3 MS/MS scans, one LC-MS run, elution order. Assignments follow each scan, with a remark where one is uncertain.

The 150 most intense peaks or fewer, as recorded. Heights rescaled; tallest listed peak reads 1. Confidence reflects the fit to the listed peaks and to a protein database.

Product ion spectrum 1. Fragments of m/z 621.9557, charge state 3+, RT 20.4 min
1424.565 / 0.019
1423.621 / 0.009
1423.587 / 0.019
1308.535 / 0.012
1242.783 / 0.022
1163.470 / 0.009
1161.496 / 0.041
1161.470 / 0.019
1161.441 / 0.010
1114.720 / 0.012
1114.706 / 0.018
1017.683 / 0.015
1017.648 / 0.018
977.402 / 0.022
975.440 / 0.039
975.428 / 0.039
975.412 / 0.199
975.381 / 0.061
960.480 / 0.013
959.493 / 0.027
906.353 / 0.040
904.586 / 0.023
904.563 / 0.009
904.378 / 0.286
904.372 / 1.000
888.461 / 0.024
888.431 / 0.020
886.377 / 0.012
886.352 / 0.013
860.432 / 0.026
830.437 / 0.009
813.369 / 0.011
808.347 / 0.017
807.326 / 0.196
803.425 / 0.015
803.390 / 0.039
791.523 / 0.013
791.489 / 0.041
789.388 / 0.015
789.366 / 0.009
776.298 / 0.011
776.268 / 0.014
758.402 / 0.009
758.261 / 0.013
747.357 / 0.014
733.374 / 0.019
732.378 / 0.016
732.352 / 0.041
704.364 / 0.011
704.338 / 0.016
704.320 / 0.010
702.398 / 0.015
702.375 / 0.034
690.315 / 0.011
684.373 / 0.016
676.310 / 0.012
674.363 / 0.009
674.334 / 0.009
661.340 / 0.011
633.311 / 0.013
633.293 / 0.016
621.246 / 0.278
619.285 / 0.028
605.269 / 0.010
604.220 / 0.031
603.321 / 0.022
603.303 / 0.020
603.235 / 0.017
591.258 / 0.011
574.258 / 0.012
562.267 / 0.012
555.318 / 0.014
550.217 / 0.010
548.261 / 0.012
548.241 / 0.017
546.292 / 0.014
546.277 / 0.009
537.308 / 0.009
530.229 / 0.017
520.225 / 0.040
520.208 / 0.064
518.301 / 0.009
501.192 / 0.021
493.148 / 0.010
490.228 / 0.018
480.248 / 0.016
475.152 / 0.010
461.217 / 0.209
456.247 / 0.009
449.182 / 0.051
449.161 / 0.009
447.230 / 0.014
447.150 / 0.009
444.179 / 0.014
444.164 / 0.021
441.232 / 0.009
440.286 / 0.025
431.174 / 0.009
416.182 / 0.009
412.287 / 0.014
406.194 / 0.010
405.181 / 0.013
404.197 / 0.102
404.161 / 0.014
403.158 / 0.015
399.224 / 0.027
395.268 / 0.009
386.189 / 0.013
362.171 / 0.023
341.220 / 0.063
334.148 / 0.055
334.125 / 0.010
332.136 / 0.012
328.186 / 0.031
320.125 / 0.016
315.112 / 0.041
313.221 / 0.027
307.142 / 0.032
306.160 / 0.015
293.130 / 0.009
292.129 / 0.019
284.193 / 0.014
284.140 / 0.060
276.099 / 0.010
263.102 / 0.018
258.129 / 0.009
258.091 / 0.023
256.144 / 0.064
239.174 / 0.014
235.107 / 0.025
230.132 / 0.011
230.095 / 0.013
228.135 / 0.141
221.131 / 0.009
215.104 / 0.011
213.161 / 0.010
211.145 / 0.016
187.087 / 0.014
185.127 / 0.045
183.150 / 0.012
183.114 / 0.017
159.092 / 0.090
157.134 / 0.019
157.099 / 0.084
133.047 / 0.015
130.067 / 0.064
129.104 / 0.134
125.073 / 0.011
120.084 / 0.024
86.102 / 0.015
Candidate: GVALVDFWAPWC(cam)GPC(cam)K isolated at M+1 (confidence 90%)
Bond coverage: 12 of 15
Annotation: 120.084 immonium F, 129.104 a_2+, 157.099 b_2+, 159.092 immonium W, 228.135 b_3+, 307.142 y_2+, 313.221 a_4+, 315.112 C(cam)GP internal, 328.186 LVD internal, 341.220 b_4+, 362.171 VDF internal, 399.224 ALVD internal, 404.197 y_3+, 440.286 b_5+, 444.179 y_7-NH3++, 449.182 DFW internal, 461.217 y_4+, 501.192 PWC(cam)G internal, 537.308 b_6-H2O+, 555.318 b_6+, 604.220 y_5-NH3+, 684.373 b_7-H2O+, 702.375 b_7+, 807.326 y_6+, 888.461 b_8+, 904.378 y_7+, 959.493 b_9+, 975.412 y_8+, 1161.496 y_9+, 1423.587 y_11+

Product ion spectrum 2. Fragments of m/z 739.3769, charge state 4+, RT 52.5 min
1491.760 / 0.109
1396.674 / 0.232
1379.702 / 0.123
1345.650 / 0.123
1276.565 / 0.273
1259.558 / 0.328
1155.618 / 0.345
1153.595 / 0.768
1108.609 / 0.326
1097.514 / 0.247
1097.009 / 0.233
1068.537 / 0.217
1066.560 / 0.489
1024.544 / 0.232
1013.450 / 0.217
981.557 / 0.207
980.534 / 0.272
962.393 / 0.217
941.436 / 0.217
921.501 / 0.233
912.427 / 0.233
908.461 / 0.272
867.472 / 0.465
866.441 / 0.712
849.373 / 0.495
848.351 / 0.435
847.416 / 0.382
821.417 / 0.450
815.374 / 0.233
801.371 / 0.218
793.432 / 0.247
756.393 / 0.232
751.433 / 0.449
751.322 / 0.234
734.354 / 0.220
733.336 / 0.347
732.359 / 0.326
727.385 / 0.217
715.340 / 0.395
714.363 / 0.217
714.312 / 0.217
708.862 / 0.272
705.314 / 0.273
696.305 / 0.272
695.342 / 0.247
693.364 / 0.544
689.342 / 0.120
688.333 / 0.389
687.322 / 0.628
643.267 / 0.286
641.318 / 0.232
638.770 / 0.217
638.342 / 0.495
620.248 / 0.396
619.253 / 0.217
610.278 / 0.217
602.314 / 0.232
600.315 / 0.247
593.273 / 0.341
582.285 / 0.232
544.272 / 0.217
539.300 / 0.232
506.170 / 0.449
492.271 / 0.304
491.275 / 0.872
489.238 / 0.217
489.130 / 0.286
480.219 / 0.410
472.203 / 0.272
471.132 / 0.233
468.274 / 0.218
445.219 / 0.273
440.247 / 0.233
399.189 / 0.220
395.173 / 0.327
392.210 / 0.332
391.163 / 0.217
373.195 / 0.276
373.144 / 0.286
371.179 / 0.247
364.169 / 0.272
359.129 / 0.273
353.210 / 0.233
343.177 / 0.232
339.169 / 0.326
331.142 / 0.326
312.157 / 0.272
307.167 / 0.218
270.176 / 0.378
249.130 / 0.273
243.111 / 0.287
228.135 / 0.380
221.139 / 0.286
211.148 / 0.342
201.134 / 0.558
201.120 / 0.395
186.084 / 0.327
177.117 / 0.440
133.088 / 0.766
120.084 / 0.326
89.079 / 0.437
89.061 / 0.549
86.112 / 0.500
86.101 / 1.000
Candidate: no peptide assigned

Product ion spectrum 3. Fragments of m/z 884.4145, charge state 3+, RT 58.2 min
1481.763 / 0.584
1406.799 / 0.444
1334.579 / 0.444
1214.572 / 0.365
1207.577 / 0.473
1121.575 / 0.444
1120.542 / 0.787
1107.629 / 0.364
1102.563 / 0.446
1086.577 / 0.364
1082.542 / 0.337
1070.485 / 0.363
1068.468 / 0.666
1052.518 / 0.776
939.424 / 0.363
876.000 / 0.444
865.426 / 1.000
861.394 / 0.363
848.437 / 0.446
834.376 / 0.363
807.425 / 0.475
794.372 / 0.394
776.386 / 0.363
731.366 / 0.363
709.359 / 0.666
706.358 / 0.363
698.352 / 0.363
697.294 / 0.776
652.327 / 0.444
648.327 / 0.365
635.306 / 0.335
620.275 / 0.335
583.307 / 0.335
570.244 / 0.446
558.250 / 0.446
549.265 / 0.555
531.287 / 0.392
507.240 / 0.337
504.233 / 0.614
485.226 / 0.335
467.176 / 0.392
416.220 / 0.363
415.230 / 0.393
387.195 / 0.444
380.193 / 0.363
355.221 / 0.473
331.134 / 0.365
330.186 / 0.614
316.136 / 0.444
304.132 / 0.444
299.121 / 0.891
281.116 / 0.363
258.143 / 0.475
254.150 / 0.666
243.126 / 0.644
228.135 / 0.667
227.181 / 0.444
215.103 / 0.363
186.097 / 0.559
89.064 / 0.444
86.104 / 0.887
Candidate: unknown

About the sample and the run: Sample conditions: organism: Helicobacter pylori. Proteins were digested with trypsin.